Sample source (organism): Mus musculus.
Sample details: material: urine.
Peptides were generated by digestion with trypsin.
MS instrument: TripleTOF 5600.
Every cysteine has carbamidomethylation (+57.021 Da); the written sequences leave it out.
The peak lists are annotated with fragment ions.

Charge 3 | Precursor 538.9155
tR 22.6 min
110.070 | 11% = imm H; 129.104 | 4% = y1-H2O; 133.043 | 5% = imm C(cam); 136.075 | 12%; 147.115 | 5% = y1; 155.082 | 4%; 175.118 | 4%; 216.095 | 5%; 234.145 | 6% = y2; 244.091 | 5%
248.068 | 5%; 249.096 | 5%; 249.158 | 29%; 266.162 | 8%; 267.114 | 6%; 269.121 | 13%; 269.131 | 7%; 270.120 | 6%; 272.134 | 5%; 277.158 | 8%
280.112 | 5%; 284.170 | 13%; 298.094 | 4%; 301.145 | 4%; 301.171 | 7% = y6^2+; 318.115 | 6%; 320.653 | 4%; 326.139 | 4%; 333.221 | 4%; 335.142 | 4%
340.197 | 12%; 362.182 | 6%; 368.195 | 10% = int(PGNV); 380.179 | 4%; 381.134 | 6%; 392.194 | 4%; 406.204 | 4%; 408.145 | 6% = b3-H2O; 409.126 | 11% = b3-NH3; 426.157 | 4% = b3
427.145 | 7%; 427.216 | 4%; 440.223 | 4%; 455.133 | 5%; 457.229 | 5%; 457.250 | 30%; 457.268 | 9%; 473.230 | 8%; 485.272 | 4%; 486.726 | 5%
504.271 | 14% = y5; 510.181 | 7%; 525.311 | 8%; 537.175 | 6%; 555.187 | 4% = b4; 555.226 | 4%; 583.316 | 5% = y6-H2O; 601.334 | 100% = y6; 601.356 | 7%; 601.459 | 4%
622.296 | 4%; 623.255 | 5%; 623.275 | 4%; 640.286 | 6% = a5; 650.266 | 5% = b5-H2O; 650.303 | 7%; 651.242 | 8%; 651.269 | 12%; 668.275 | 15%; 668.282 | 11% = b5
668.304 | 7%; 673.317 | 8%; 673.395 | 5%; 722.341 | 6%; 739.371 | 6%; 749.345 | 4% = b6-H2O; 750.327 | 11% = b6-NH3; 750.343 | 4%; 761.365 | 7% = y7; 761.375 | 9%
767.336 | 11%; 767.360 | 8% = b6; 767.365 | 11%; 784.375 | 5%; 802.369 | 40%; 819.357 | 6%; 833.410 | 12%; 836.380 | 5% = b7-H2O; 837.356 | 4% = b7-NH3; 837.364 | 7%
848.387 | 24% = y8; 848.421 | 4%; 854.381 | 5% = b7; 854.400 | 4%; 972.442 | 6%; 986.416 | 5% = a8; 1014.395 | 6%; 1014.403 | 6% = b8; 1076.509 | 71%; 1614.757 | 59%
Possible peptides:
1. QCHELVSCPGNVSK [99%]
PTMs: only the fixed ones
Monoisotopic mass: 1613.7290 Da
Matched intensity: 30%
Bond coverage: 9 of 13
Protein: Pro-epidermal growth factor (Egf, P01132)
Residues the ladder does not order: Q1-H3, G10-V12